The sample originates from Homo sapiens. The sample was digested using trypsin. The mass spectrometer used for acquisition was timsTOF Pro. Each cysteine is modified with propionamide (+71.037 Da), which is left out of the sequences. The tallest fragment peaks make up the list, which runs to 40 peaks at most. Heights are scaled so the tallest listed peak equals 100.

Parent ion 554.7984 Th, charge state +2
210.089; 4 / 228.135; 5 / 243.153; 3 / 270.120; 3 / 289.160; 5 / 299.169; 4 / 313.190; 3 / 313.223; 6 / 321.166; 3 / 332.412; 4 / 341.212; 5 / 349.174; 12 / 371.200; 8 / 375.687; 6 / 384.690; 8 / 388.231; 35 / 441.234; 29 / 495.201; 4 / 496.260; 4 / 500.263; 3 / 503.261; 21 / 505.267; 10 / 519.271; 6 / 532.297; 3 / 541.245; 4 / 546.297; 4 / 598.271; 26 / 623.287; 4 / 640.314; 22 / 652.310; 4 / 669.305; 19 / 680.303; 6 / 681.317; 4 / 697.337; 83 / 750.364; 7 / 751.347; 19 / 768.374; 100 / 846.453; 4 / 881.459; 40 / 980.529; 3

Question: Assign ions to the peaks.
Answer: 388.231 is y3, 503.261 is y4, 640.314 is y5, 697.337 is y6, 349.174 is y6^2, 768.374 is y7, 384.690 is y7^2, 881.459 is y8, 441.234 is y8^2, 980.529 is y9, 519.271 is y10^2, 228.135 is b3, 341.212 is b4, 496.260 is b10^2, 371.200 is y3-NH3, 623.287 is y5-NH3, 680.303 is y6-NH3, 750.364 is y7-H2O, 751.347 is y7-NH3, 375.687 is y7-H2O^2, 313.223 is a4

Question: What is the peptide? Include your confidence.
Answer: AGVLAGHDNRV [99%]

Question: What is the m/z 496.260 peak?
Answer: The signal at m/z 496.260 corresponds to b10^2, namely the first 10 residues (AGVLAGHDNR), charge 2+.

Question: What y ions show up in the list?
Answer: y3, y4, y5, y6, y7, y8, y9 and y10.